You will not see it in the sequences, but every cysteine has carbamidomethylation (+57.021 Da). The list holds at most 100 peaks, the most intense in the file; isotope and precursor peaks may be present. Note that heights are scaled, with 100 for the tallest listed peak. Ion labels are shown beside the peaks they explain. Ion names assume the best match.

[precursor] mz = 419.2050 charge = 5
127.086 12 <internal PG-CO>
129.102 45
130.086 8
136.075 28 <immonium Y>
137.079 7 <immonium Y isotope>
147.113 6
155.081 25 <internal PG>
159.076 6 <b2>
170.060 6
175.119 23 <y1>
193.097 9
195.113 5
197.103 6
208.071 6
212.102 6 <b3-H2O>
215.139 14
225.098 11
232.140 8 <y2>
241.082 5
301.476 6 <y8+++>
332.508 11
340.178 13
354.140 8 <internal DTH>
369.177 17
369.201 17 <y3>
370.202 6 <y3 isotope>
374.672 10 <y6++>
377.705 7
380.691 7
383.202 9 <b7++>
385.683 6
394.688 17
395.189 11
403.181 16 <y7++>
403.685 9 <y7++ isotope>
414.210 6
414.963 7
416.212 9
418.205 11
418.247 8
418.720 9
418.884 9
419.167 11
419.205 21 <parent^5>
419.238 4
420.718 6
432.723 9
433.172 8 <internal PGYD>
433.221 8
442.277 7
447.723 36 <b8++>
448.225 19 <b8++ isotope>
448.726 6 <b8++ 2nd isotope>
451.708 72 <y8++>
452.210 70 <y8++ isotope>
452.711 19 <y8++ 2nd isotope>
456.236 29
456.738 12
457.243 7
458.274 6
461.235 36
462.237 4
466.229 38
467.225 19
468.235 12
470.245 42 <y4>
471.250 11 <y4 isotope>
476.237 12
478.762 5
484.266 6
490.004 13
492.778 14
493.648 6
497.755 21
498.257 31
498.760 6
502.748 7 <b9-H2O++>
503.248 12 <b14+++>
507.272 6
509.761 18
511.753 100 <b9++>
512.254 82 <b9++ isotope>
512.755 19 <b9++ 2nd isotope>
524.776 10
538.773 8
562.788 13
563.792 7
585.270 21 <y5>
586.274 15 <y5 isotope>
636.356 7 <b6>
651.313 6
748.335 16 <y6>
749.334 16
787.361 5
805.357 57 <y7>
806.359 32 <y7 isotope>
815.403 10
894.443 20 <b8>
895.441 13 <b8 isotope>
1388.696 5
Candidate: ASALRHEEQPAPGYDTHGR
Reliability: 99%
Other contenders: n/a
PTMs: none; Molecular formula: C88H134N30O30; Monoisotopic mass: 2090.9882 Da; Neutral mass: 2090.989 Da; Residues the ladder does not order: A1-S2, A3-H6, P10-A11

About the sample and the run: The analysed material came from Homo sapiens. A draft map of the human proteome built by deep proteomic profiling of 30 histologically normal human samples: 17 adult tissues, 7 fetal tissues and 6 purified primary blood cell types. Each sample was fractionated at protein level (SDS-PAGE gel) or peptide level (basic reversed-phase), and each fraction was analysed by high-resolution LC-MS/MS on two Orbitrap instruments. The sample: clinical group: histologically normal; time: fetal; material: testis; extract: basic reversed-phase peptide fractionation; method: basic reversed-phase fractionation, LTQ Orbitrap Elite; fraction: 08. The digest was prepared with trypsin. How were the ions fragmented? By HCD.